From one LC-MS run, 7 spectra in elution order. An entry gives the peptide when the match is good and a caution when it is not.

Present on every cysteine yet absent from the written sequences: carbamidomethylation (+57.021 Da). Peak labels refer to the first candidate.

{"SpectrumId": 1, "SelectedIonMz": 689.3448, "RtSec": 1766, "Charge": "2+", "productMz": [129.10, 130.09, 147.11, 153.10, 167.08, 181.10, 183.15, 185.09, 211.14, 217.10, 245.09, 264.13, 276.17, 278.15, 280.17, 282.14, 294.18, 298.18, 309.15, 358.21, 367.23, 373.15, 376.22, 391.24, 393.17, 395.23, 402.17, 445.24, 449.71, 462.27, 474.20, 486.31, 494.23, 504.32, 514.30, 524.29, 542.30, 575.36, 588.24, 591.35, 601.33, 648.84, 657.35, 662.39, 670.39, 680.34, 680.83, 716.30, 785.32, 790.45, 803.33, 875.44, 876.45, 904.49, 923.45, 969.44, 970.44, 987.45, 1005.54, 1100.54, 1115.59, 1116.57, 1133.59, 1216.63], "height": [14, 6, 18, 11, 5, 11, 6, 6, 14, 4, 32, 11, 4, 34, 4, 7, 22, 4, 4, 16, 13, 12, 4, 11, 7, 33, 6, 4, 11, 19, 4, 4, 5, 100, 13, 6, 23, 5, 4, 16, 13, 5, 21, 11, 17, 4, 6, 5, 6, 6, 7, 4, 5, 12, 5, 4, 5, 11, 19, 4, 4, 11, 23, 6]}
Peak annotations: 278.15 = y2; 245.09 = b2; 1133.59 = y10; 657.35 = p-CH4SO++; 1005.54 = y9; 462.27 = y4; 147.11 = y1; 129.10 = y1-H2O; 904.49 = y8; 373.15 = b3; 987.45 = b9; 662.39 = y6; 1116.57 = y10-NH3; 181.10 = b2-CH4SO; 391.24 = y3; 803.33 = b7; 785.32 = b7-H2O; 1216.63 = y11-CH4SO; 680.83 = p-NH3++; 790.45 = y7; 130.09 = y1-NH3; 970.44 = b9-NH3; 923.45 = b9-CH4SO; 716.30 = b6; 575.36 = y5; 969.44 = b9-H2O; 588.24 = b5; 1100.54 = b10; 309.15 = b3-CH4SO; 474.20 = b4; 445.24 = y4-NH3; 1115.59 = y10-H2O; 217.10 = a2; 680.34 = p-H2O++
Best candidate: PM[Oxidation]QTNQSIAIMK (prob. 0.90); alternatively P[Oxidation]MQTNQSIAIMK (prob. 0.05)
The site of the modification is ambiguous.

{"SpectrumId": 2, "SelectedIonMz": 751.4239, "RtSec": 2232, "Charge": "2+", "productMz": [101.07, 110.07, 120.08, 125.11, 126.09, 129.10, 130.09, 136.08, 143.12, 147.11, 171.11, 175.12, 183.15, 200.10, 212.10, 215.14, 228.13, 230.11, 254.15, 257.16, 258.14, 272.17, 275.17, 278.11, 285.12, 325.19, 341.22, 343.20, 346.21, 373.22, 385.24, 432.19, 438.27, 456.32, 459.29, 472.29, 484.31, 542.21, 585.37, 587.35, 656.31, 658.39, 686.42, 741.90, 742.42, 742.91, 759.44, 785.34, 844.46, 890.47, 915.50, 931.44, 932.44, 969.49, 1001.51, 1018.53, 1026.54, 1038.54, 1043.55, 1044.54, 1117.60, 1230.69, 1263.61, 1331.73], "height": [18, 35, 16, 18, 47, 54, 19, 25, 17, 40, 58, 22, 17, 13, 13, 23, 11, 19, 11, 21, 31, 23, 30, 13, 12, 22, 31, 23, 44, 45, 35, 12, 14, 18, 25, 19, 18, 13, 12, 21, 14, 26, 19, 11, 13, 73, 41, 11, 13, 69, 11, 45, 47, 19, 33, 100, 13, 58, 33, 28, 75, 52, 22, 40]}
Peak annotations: 1018.53 = y9; 1117.60 = y10; 742.91 = p-NH3++; 890.47 = y8; 171.11 = b1; 129.10 = y1-H2O; 1230.69 = y11; 346.21 = y3; 759.44 = y7; 1331.73 = y12; 147.11 = y1; 385.24 = b3; 1001.51 = y9-NH3; 1043.55 = b9; 258.14 = y2-NH3; 341.22 = LVQ internal; 275.17 = y2; 658.39 = y6; 459.29 = y4; 215.14 = TL internal; 257.16 = y2-H2O; 587.35 = y5; 130.09 = y1-NH3; 101.07 = imm(Q); 456.32 = a4; 484.31 = b4; 143.12 = a1; 1026.54 = b9-NH3; 742.42 = p-H2O++; 200.10 = AQ internal; 844.46 = b7; 432.19 = QMTA internal; 254.15 = b2-H2O; 228.13 = VQ internal; 915.50 = b8
Best candidate: [Acetyl]-KTLVQMTAQLAQK (prob. 0.90)

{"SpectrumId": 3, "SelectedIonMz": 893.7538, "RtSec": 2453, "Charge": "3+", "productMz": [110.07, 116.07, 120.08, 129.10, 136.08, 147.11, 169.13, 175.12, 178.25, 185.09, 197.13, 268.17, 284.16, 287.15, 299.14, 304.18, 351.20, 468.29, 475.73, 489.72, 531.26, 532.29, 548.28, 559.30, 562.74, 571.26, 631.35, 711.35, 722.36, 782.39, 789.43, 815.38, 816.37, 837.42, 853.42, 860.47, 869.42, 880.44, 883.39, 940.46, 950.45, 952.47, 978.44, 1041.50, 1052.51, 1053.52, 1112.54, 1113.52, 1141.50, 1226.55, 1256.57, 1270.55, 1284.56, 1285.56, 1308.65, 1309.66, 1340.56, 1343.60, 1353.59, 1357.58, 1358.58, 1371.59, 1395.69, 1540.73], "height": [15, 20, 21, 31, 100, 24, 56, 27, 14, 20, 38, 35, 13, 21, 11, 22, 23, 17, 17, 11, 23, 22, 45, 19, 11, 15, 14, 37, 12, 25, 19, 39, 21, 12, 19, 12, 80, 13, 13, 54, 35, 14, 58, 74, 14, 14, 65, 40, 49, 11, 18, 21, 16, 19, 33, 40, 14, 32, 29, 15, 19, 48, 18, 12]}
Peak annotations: 136.08 = imm(Y); 869.42 = y7; 1041.50 = y9; 1112.54 = y10; 978.44 = b8; 940.46 = y8; 1141.50 = b9; 548.28 = y4; 815.38 = b7; 711.35 = y5; 950.45 = a8; 175.12 = y1; 782.39 = y6; 531.26 = y4-NH3; 304.18 = b2; 287.15 = b2-NH3; 120.08 = imm(F); 1270.55 = b10; 185.09 = SP internal; 1358.58 = b11 13C; 571.26 = b9++; 1357.58 = b11; 1340.56 = b11-NH3; 562.74 = b9-NH3++; 489.72 = b8++
Best candidate: FRPNEGNYYESPIATASAYPLM[Dioxidation]R (prob. 0.85)

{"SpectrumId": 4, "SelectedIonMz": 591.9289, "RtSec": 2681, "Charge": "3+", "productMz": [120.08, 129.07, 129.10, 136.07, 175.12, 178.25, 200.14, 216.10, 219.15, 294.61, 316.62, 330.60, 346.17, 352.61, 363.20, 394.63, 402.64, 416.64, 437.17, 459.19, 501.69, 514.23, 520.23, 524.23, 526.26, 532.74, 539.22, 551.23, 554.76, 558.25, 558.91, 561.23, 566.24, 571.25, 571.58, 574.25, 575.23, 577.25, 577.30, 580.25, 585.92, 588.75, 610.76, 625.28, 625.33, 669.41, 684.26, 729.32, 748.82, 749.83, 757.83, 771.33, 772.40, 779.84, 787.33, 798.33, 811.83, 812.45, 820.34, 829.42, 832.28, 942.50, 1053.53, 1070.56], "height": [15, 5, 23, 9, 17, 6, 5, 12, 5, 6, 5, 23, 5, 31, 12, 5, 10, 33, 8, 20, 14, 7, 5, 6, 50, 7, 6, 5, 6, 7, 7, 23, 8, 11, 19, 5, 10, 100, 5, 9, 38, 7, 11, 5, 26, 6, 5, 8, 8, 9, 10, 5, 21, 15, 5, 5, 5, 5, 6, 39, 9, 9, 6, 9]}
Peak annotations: 526.26 = y4; 829.42 = y7; 585.92 = p-H2O+++; 625.33 = y5; 772.40 = y6; 175.12 = y1; 120.08 = imm(F); 779.84 = y13++; 216.10 = b2; 363.20 = y3; 136.07 = imm(Y); 1070.56 = y9; 942.50 = y8; 832.28 = b7; 729.32 = y12++; 558.25 = y14+++; 1053.53 = y9-NH3; 520.23 = y13+++; 346.17 = y3-NH3; 771.33 = y13-NH3++
Best candidate: TNTSFDQIGFVYSTR with a calcium ion in place of two protons (+37.947 Da); the site is not settled (prob. 0.90)

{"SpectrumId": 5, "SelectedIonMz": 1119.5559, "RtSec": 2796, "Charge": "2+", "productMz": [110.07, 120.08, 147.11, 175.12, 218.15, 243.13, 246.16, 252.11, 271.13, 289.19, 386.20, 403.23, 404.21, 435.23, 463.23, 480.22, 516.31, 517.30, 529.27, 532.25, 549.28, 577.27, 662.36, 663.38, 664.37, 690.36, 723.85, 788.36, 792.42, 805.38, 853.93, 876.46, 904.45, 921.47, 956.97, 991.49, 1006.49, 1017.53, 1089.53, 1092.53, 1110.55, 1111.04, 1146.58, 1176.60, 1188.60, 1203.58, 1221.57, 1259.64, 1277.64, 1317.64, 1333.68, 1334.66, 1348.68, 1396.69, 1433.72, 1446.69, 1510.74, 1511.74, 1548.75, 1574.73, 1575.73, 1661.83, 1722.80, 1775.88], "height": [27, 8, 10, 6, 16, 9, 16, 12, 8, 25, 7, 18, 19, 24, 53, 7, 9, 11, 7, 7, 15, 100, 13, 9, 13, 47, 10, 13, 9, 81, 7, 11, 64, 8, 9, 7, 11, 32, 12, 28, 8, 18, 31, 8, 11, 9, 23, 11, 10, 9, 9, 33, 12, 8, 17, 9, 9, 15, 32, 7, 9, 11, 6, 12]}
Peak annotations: 110.07 = imm(H); 1111.04 = p-NH3++; 246.16 = y2; 1511.74 = y14 13C; 1089.53 = y10; 1259.64 = y12; 1188.60 = y11; 243.13 = a2; 1510.74 = y14; 1396.69 = y13; 271.13 = b2; 1110.55 = p-H2O++; 120.08 = imm(F); 853.93 = y16++; 529.27 = y5; 175.12 = y1
Best candidate: [Acetyl]-DIFNPVNHAVTSQMIAPDAR (prob. 0.50)

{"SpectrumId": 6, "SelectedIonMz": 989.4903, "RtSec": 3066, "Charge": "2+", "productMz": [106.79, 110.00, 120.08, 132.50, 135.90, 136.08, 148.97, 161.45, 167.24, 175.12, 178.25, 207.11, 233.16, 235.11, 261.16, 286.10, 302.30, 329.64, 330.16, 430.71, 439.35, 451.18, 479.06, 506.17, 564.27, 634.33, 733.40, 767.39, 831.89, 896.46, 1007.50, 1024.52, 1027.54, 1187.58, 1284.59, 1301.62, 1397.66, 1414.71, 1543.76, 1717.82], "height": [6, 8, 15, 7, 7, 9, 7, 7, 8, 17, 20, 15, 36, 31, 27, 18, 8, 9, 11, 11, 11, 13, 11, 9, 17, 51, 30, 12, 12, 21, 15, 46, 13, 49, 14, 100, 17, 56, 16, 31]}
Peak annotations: 1301.62 = y10; 1414.71 = y11; 634.33 = y5; 1187.58 = y9; 1024.52 = y8; 233.16 = a2; 235.11 = FS internal; 1717.82 = y14; 733.40 = y6; 261.16 = b2; 896.46 = y7; 564.27 = b5; 175.12 = y1; 1543.76 = y12; 207.11 = FS-CO internal; 120.08 = imm(F); 1007.50 = y8-NH3; 1284.59 = y10-NH3; 451.18 = FSSE internal; 330.16 = SEI internal; 136.08 = imm(Y)
Best candidate: IFSSEINYQYVGSW[Oxidation]LR (prob. 0.70)

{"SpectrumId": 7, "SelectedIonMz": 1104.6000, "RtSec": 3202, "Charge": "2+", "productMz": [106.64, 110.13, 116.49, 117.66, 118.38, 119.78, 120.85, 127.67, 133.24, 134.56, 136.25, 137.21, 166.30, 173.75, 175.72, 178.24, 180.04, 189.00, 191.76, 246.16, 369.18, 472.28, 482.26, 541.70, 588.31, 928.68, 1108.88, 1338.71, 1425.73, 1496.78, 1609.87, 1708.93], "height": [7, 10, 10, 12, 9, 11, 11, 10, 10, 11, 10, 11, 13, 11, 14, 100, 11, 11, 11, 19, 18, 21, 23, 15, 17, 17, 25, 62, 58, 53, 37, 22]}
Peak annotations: no ion series assigned
Best candidate: none found

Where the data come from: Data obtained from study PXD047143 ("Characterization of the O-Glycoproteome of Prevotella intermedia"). The specimen is from Prevotella intermedia ATCC 25611 = DSM 20706. The digest was prepared with trypsin. Measurements were performed with Orbitrap Fusion Lumos as the instrument.